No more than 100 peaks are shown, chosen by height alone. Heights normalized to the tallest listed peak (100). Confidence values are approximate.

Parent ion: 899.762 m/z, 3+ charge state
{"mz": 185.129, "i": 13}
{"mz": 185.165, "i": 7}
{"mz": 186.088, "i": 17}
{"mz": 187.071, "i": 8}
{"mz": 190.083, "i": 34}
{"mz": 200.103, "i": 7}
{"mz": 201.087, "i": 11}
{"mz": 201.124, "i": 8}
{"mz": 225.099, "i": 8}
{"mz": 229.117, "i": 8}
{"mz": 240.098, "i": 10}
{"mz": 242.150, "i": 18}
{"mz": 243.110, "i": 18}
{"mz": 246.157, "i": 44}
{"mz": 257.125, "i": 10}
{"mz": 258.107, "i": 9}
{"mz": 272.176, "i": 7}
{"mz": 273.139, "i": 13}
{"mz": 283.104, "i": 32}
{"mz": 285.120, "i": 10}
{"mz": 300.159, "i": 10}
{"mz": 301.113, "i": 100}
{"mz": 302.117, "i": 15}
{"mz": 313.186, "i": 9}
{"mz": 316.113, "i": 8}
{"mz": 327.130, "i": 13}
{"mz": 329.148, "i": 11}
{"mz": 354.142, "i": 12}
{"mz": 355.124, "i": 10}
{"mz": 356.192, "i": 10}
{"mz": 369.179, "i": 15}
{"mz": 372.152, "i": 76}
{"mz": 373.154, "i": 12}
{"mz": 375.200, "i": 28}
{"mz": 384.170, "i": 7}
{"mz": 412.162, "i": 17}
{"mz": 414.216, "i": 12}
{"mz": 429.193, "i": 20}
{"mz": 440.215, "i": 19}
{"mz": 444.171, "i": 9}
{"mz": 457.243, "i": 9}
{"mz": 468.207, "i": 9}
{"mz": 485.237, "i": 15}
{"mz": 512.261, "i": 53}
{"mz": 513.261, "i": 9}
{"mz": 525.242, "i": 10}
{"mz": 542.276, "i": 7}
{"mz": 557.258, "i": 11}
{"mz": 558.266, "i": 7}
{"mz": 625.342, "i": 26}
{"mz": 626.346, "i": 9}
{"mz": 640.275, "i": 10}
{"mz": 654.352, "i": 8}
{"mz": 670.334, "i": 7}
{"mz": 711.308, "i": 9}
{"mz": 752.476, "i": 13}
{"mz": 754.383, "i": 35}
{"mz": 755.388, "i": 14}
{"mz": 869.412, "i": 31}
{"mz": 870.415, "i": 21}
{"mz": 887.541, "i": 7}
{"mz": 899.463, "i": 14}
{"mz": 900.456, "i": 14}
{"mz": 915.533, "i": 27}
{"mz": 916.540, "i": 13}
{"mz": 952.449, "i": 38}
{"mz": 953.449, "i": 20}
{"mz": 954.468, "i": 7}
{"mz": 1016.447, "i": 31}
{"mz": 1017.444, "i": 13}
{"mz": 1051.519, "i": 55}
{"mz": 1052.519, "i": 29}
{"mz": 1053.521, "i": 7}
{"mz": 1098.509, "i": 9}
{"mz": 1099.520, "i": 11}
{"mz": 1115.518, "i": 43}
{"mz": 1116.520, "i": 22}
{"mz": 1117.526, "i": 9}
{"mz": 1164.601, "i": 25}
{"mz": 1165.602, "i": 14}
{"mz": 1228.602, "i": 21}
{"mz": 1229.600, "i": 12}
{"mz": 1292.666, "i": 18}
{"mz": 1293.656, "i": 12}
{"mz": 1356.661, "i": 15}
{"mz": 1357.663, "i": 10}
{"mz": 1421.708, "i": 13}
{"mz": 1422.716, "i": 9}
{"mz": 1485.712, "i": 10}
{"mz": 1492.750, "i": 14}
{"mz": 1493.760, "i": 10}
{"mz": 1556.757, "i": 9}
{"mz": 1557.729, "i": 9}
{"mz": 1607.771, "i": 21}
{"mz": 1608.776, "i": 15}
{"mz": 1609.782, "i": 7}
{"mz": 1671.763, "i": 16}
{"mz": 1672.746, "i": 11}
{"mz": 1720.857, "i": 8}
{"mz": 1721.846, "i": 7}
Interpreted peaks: int. AL at 185.13, int. GQ at 186.09, int. DA at 187.07, int. QA at 200.10, int. AE at 201.09, int. LD-CO at 201.12, int. LD at 229.12, int. EQ-H2O at 240.10, int. LQ at 242.15, int. QN at 243.11, y2 at 246.16, int. GQA at 257.13, int. EQ at 258.11, b3-H2O at 283.10, int. LDA at 300.16, b3 at 301.11, b3 13C at 302.12, int. QAL at 313.19, int. DAE at 316.11, int. AEQ at 329.15, b4-H2O at 354.14, b4-NH3 at 355.12, int. LQN at 356.19, y6-NH3 2+ at 369.18, b4 at 372.15, b4 13C at 373.15, y3 at 375.20, int. NWL at 414.22, int. QNW at 429.19, int. DAEQ at 444.17, a5 at 457.24, b5-NH3 at 468.21, b5 at 485.24, y4 at 512.26, y4 13C at 513.26, int. LQNW at 542.28, y5 at 625.34, y5 13C at 626.35, y6 at 754.38, y6 13C at 755.39, y7 at 869.41, y7 13C at 870.42, y8-CH4SO at 952.45, y8-CH4SO 13C at 953.45, y8 at 1016.45, y8 13C at 1017.44, y9-CH4SO at 1051.52, y9-CH4SO 13C at 1052.52, y9-CH4SO 13C2 at 1053.52, y9 at 1115.52, y9 13C at 1116.52, y9 13C2 at 1117.53, y10-CH4SO at 1164.60, y10-CH4SO 13C at 1165.60, y10 at 1228.60, y10 13C at 1229.60, y11-CH4SO at 1292.67, y11 at 1356.66, y11 13C at 1357.66, y12-CH4SO at 1421.71, y12-CH4SO 13C at 1422.72, y12 at 1485.71, y13-CH4SO at 1492.75, y13-CH4SO 13C at 1493.76, y13 at 1556.76, y14-CH4SO at 1607.77, y14-CH4SO 13C at 1608.78, y14-CH4SO 13C2 at 1609.78, y14 at 1671.76, y15-CH4SO at 1720.86
Top candidate: DGQALQNWLDAEQIVM[Oxidation]DEIHEAR
Estimated probability: 0.99
Mods: oxidation on M16 | Elemental formula: C114H177N33O41S | Share of listed intensity explained: 79% | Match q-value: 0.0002 | Organism: Nitrospira moscoviensis | Neutral mass: 2696.264 Da | Order taken from the database: D1-Q3, Q6-L9, A22-R23

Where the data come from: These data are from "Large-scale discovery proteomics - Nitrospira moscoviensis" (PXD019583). Taxon: Nitrospira moscoviensis. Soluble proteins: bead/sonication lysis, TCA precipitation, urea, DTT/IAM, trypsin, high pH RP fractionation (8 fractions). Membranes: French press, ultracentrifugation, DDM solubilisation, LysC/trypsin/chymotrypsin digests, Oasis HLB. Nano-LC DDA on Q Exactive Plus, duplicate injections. Experimental condition: strain: M-1; genome: NZ_CP011801.1; material: cells; medium: NOB mineral salts medium with nitrite; setting: membrane bioreactor, steady state; extract: membrane protein fraction (DDM solubilised). The digestion used trypsin.